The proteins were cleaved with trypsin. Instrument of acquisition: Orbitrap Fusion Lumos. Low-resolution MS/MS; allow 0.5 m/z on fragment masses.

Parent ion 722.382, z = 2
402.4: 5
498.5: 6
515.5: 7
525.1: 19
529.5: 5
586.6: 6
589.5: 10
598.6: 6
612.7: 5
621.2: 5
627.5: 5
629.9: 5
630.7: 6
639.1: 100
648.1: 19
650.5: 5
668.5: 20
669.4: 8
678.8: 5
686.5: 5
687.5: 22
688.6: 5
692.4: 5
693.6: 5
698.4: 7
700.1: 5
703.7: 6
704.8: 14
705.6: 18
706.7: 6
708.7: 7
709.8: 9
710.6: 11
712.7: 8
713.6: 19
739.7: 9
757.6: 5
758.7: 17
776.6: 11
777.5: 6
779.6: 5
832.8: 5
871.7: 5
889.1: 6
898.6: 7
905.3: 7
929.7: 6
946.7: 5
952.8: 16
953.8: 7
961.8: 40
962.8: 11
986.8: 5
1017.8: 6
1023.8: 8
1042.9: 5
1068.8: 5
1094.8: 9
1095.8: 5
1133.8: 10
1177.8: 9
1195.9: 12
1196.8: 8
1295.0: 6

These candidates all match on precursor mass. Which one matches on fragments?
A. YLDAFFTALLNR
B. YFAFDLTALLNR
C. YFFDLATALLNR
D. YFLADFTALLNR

Answer: C, YFFDLATALLNR. Number of matched b and y ions: 7 for A, 9 for B, 12 for C and 8 for D.

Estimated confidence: 0.99
Fragment assignments: y3+ at 402.4 | y4-NH3+ at 498.5 | y4+ at 515.5 | y5+ at 586.6 | b5-H2O+ at 668.5 | b5-H2O+ iso1 at 669.4 | b5+ at 686.5 | y6+ at 687.5 | y6+ iso1 at 688.6 | parent-H2O++ at 713.6 | b6-H2O+ at 739.7 | b6+ at 757.6 | y7+ at 758.7 | y8+ at 871.7 | b8+ at 929.7 | y9+ at 986.8 | b9+ at 1042.9 | y10+ at 1133.8